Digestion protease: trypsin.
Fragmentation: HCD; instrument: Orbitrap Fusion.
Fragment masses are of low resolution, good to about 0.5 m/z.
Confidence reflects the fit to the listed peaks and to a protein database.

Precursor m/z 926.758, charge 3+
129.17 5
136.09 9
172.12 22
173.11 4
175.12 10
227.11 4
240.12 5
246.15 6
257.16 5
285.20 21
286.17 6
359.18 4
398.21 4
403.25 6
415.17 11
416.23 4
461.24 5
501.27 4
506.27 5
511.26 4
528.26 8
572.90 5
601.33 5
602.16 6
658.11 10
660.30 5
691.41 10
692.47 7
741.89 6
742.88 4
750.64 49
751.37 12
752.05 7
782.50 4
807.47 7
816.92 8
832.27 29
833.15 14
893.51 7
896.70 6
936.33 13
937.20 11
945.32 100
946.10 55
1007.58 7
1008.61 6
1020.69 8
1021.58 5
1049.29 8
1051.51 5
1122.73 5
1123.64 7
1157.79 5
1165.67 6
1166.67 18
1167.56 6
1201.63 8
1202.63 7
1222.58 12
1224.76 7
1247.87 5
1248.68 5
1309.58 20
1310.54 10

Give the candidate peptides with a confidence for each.
GNLYSFGC(+47.98)PEYGQLGHNSDGKFIAR (prob. 0.90)

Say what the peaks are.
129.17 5 ?
136.09 9 Y immonium
172.12 22 b(2)
173.11 4 ?
175.12 10 y(1)
227.11 4 ?
240.12 5 ?
246.15 6 y(2)
257.16 5 a(3)
285.20 21 b(3)
286.17 6 ?
359.18 4 y(3)
398.21 4 ?
403.25 6 ?
415.17 11 ?
416.23 4 ?
461.24 5 ?
501.27 4 ?
506.27 5 y(4)
511.26 4 ?
528.26 8 ?
572.90 5 y(10)++
601.33 5 y(11)++
602.16 6 ?
658.11 10 y(12)++
660.30 5 ?
691.41 10 y(6)
692.47 7 ?
741.89 6 ?
742.88 4 ?
750.64 49 y(14)++
751.37 12 ?
752.05 7 ?
782.50 4 ?
807.47 7 ?
816.92 8 ?
832.27 29 y(15)++ or y(22)+++
833.15 14 ?
893.51 7 y(8)
896.70 6 y(16)++
936.33 13 ?
937.20 11 ?
945.32 100 y(17)++
946.10 55 ?
1007.58 7 y(9)
1008.61 6 ?
1020.69 8 y(18)++
1021.58 5 ?
1049.29 8 ?
1051.51 5 ?
1122.73 5 y(20)++
1123.64 7 ?
1157.79 5 ?
1165.67 6 ?
1166.67 18 ?
1167.56 6 ?
1201.63 8 y(11)
1202.63 7 y(11) 13C
1222.58 12 ?
1224.76 7 ?
1247.87 5 ?
1248.68 5 ?
1309.58 20 ?
1310.54 10 ?

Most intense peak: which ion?
m/z: 945.32 | Ion: y(17)++ | Description: the last 17 residues (PEYGQLGHNSDGKFIAR), charge 2+

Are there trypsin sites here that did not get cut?
1, located after K21.